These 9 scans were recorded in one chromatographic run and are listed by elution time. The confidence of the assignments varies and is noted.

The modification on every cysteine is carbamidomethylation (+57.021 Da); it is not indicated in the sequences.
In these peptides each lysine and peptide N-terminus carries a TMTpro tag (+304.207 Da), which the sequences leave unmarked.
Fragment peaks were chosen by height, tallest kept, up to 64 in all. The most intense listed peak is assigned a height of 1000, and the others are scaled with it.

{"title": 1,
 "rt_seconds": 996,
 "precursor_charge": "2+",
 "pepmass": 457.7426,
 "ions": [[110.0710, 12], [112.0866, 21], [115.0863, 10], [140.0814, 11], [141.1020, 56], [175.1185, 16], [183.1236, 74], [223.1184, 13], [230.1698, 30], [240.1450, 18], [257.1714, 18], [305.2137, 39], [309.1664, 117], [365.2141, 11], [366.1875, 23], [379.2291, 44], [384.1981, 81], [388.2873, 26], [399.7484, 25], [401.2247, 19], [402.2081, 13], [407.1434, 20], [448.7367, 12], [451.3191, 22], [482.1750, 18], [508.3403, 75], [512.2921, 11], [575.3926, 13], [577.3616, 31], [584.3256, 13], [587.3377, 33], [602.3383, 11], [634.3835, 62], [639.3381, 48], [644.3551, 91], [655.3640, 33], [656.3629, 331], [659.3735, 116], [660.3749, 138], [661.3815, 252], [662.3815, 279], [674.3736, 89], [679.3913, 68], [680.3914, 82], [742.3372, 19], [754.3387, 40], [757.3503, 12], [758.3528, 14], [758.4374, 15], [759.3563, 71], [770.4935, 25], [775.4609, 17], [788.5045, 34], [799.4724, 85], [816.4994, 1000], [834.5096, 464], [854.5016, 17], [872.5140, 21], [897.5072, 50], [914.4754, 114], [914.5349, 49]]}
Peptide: no reliable match

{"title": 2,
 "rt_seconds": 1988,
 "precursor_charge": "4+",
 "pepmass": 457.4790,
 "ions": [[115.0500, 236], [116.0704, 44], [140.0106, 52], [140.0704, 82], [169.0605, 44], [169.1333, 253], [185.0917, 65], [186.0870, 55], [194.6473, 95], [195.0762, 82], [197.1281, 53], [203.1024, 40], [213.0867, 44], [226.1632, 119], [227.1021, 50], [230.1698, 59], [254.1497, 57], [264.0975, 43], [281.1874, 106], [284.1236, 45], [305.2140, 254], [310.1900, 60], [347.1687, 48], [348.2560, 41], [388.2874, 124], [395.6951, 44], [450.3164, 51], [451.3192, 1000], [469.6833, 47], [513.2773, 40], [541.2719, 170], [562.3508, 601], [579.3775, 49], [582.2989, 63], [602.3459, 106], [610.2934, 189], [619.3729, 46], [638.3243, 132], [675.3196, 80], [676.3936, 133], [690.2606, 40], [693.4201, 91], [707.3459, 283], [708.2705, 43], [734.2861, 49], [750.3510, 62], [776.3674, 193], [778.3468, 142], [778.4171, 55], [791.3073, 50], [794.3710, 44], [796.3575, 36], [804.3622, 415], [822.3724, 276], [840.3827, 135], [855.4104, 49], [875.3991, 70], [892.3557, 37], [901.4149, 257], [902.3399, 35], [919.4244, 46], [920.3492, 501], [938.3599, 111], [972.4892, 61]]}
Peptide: unassigned

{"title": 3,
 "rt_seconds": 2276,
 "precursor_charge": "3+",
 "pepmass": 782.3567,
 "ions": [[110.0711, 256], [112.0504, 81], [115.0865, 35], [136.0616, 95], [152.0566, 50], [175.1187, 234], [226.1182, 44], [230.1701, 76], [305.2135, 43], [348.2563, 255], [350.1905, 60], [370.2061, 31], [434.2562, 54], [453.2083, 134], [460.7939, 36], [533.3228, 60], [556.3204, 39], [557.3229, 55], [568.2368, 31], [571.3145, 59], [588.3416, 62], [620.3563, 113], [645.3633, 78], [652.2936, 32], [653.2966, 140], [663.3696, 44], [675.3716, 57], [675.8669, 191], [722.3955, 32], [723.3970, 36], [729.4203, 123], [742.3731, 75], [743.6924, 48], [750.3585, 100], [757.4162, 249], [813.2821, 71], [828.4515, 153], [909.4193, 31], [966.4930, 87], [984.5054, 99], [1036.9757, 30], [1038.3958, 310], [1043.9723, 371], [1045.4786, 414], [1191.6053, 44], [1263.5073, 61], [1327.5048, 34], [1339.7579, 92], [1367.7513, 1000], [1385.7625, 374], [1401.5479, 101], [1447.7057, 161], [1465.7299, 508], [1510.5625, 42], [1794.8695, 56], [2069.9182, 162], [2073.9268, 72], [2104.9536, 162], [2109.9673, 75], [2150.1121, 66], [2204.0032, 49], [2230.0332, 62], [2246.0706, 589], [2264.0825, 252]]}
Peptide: KNS(+79.97)SGNENEEDYDR
Match confidence: strong, 85%
Elemental formula: C80[13C]14H148N23[15N]4O40P
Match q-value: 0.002
Labelled peaks: 175.1187: y1; 305.2135: whole tag; 453.2083: y3; 460.7939: b3-H3PO4++; 568.2368: y4; 1036.9757: b13-H3PO4++; 1327.5048: y11; 1510.5625: y13-H3PO4; 1794.8695: b11-H3PO4

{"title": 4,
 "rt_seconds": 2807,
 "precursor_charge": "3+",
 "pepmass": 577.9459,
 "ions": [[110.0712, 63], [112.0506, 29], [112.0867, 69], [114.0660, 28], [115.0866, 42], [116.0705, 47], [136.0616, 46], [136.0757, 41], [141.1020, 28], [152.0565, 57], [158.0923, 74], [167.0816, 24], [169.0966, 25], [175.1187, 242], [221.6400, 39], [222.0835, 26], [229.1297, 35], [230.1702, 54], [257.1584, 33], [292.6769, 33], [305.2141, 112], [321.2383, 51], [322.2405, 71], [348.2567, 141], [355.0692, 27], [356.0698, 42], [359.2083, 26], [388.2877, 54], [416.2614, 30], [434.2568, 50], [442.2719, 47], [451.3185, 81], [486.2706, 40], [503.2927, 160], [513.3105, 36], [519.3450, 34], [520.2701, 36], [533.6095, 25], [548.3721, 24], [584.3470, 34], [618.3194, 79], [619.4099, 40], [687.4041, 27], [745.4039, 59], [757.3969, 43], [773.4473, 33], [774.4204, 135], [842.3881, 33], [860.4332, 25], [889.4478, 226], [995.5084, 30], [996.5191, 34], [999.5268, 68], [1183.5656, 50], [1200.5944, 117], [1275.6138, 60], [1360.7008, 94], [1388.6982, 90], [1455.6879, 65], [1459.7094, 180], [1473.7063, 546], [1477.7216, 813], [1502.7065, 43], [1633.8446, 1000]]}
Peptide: ELS(+79.97)EDRDSGIAR
Match confidence: very strong, 99%
Elemental formula: C61[13C]7H116N19[15N]2O29P
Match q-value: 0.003
Labelled peaks: 112.0867: immonium R-NH3; 158.0923: y1-NH3; 175.1187: y1; 229.1297: y2-NH3; 305.2141: whole tag; 416.2614: y4; 434.2568: b1; 486.2706: y5-NH3; 503.2927: y5; 519.3450: a2; 618.3194: y6; 745.4039: b4-H3PO4; 757.3969: y7-NH3; 774.4204: y7; 860.4332: b5-H3PO4; 889.4478: y8; 1200.5944: y11-H3PO4; 1275.6138: b9-H3PO4; 1388.6982: b10-H3PO4

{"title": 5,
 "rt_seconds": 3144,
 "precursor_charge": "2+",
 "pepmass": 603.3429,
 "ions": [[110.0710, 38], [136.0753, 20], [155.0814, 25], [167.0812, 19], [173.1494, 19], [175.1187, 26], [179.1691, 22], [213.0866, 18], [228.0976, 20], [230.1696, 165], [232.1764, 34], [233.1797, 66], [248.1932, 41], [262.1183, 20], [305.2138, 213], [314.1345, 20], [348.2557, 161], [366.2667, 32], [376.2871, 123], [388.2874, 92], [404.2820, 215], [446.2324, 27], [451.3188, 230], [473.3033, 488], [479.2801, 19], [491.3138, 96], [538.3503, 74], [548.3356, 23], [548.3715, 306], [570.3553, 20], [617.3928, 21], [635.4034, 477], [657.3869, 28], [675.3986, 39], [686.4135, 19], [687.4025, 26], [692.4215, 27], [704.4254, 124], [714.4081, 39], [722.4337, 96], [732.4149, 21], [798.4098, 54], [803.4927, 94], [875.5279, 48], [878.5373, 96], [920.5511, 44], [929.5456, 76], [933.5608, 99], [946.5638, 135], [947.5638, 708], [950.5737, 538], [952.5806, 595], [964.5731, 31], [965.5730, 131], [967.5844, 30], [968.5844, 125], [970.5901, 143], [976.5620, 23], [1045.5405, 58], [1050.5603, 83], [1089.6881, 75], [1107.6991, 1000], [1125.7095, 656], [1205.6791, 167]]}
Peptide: not identified

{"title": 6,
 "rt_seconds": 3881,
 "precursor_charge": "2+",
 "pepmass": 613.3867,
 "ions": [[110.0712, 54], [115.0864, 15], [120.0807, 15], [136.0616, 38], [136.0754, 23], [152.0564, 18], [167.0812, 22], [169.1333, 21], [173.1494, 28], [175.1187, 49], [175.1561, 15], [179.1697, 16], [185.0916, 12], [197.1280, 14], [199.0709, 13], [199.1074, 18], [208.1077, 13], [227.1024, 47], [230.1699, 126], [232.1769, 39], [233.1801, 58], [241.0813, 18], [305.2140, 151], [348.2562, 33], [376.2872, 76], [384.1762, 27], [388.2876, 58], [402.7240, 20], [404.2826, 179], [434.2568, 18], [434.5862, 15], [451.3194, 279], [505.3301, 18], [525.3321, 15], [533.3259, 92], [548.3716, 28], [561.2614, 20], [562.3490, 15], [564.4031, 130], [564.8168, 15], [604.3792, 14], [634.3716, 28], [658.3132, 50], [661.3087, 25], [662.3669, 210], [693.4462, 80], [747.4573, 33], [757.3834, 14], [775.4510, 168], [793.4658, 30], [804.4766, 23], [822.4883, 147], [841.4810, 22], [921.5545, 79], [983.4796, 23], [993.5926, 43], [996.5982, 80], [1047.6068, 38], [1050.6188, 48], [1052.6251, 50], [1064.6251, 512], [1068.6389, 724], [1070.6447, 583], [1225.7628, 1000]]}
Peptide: no confident match

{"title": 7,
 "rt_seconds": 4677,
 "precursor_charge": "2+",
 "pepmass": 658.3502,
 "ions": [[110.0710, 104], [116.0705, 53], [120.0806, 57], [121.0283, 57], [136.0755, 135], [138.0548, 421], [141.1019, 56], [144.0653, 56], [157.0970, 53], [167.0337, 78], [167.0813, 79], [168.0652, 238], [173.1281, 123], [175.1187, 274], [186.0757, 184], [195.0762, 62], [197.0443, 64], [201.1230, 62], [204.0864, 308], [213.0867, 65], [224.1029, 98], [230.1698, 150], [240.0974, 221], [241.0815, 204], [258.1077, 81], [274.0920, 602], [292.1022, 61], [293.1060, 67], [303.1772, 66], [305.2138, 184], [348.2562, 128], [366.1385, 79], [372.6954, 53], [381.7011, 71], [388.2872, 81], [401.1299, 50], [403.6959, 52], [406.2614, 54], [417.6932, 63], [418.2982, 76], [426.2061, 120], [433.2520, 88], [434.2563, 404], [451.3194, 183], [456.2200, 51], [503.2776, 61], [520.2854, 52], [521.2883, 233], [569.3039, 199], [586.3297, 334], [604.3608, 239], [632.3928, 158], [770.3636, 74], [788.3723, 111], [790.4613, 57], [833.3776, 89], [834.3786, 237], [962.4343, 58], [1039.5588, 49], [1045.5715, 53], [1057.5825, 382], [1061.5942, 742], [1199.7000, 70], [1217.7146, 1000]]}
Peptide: LVDTLS(+79.97)QR
Match confidence: very weak, 30%
Next best: LVDT(+79.97)LSQR (very weak, 15%)
The site of the modification is ambiguous.
Labelled peaks under the best match: 175.1187: y1; 303.1772: y2; 305.2138: whole tag; 418.2982: b1; 586.3297: y5-H3PO4; 632.3928: b3

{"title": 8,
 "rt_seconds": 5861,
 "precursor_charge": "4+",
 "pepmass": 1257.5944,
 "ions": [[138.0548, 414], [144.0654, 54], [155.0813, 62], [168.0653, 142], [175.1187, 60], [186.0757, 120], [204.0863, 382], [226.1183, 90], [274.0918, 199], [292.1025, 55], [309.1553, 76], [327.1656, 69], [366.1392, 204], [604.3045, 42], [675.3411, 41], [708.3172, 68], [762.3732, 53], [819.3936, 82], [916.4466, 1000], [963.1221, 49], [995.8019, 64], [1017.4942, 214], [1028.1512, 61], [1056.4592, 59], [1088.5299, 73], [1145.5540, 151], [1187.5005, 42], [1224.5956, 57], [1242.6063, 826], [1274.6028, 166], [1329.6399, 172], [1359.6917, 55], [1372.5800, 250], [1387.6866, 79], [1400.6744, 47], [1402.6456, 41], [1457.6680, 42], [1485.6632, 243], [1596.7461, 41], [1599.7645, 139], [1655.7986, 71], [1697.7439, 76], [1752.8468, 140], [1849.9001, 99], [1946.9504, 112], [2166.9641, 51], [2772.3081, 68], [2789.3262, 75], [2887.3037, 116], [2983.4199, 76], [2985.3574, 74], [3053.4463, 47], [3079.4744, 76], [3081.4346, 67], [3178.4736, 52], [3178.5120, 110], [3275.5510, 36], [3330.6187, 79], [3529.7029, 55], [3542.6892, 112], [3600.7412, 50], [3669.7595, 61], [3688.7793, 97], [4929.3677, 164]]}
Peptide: unassigned

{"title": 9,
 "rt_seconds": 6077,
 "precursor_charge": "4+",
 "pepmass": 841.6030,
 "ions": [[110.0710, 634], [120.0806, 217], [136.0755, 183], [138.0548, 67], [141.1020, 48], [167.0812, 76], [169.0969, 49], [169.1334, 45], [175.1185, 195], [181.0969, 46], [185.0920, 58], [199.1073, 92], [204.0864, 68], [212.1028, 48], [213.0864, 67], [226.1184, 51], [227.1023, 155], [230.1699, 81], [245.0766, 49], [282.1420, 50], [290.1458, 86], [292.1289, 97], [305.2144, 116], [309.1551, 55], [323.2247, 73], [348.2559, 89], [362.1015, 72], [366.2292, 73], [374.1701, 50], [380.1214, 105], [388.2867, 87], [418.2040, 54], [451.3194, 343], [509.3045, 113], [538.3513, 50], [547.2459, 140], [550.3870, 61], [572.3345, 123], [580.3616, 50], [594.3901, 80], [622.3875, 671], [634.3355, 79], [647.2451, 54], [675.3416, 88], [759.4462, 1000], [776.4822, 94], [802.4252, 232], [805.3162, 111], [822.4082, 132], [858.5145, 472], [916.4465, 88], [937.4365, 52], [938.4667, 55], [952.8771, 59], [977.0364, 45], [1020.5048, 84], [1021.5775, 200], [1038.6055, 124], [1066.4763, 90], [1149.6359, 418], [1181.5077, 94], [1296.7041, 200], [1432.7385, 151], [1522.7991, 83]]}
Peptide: no peptide assigned

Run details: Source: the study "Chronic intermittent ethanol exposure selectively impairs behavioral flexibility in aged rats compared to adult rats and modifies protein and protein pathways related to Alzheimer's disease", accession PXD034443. Sample: Rattus norvegicus. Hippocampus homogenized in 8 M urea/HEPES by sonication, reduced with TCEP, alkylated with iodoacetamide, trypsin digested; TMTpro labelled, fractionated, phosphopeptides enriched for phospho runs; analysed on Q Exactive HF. The sample: material: hippocampus; time: aged (70 weeks old at start); extract: phosphopeptide enrichment; tmt mix: ethanol gavage and water gavage rats; fraction: 11. Proteins were subjected to digestion with trypsin. The mass spectrometer used for acquisition was Q Exactive HF.